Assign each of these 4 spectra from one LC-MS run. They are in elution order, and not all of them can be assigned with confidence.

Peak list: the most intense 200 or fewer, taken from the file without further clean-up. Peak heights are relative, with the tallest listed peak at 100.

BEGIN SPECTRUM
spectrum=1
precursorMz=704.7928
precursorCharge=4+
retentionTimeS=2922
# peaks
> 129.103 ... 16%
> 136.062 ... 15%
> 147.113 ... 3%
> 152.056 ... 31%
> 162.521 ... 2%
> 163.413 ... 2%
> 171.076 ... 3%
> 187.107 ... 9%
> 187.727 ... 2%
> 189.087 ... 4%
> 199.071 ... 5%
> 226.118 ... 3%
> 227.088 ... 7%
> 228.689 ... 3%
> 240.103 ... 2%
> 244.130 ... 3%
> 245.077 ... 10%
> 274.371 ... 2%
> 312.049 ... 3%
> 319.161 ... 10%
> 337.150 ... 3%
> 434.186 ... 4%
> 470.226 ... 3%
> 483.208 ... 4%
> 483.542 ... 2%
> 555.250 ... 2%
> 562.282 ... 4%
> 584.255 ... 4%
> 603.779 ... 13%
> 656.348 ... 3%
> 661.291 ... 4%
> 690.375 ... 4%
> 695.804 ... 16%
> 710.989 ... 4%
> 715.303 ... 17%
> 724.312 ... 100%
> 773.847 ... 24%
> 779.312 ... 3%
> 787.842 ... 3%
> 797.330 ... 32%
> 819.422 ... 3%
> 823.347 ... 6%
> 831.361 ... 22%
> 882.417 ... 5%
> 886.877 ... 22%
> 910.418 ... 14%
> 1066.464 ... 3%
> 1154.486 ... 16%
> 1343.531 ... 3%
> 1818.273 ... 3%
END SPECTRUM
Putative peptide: ESEDKPEIEDVGS(ph)DEEEEKKDGDK, probability 99%
Monoisotopic mass: 2815.1444 Da; Bond coverage: 8 of 23; Order not shown by the fragments: E1-S13, G22-D23
Explained peaks: 724.312 y13-98(2+), 797.330 b7-18, 773.847 y14-98(2+), 831.361 y15-98(2+), 129.103 y1-18, 695.804 y12-98(2+), 1154.486 b10-18, 910.418 b8-18, 603.779 y10(2+), 245.077 internal-ED, 319.161 y3, 199.071 b2-18, 661.291 y11(2+), 189.087 a2, 584.255 internal-PEIED, 434.186 y4, 562.282 y5, 690.375 y6, 244.130 y2-18, 819.422 y7, 470.226 internal-EDKP, 147.113 y1

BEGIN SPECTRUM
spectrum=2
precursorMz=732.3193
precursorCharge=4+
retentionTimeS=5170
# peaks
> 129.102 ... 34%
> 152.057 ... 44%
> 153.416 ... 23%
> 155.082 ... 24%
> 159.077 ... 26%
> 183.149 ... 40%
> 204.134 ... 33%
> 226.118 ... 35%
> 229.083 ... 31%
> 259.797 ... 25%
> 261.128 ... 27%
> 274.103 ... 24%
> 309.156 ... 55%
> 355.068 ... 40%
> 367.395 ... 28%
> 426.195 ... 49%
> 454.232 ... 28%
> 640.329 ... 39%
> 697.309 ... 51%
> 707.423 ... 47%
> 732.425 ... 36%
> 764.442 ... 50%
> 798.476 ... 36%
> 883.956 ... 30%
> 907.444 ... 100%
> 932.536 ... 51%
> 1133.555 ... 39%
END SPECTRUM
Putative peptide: TGDLGIPPNPEDRS(ph)PS(ph)PEPIYNSEGK, probability 60%
Explained peaks: 907.444 y8, 309.156 internal-PPN, 697.309 y6, 426.195 b5-18, 1133.555 y10, 129.102 y1-18, 204.134 y2, 454.232 y8(2+), 159.077 b2, 274.103 b3

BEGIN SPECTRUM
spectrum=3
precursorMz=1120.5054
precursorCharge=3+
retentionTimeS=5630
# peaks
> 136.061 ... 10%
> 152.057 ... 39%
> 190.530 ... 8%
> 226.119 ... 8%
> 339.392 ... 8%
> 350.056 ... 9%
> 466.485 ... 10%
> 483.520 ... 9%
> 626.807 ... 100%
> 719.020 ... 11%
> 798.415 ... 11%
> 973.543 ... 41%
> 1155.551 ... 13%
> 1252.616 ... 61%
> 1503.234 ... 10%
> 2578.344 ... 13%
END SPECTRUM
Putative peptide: T(ph)PPRDLPTIPGVTS(ph)PSSDEPPMEASQSHLR, probability 25%; T(ph)PPRDLPTIPGVTSPSS(ph)DEPPMEASQSHLR, probability 10%; T(ph)PPRDLPTIPGVTSPS(ph)SDEPPMEASQSHLR, probability 10%
The doubt is over which residue is modified.
Explained peaks (top candidate): 626.807 y11(2+), 1252.616 y11, 973.543 b9-98, 1155.551 y10, 798.415 y7

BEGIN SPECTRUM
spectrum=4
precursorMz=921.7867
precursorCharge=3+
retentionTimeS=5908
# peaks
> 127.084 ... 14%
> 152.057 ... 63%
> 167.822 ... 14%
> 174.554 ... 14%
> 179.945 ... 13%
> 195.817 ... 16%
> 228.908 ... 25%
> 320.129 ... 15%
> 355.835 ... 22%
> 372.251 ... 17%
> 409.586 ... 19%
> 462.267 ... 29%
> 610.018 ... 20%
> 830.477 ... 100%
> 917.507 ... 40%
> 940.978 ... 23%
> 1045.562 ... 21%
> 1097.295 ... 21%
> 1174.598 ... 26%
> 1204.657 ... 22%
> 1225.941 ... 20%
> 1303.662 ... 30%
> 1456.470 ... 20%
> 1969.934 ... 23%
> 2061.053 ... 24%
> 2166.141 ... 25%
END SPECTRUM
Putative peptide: VTTEIQLPSQS(ph)PVEEQSPASLSSLR, probability 70%; VTTEIQLPS(ph)QSPVEEQSPASLSSLR, probability 15%
The doubt is over which residue is modified.
Explained peaks (top candidate): 830.477 y8, 917.507 y9, 1303.662 y12, 462.267 y4, 1174.598 y11, 940.978 y18-98(2+), 1045.562 y10

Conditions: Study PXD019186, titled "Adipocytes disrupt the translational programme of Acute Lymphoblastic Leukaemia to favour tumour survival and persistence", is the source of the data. The biological material was derived from Homo sapiens. Conditions of this sample: strain: Nalm-6; material: leukaemia cells isolated from co-culture; health: acute lymphoblastic leukaemia; medium: RPMI 1640 with 10% FBS; extract: phosphopeptides (TiO2 enrichment). Proteolysis: trypsin. For these measurements the instrument was Q Exactive.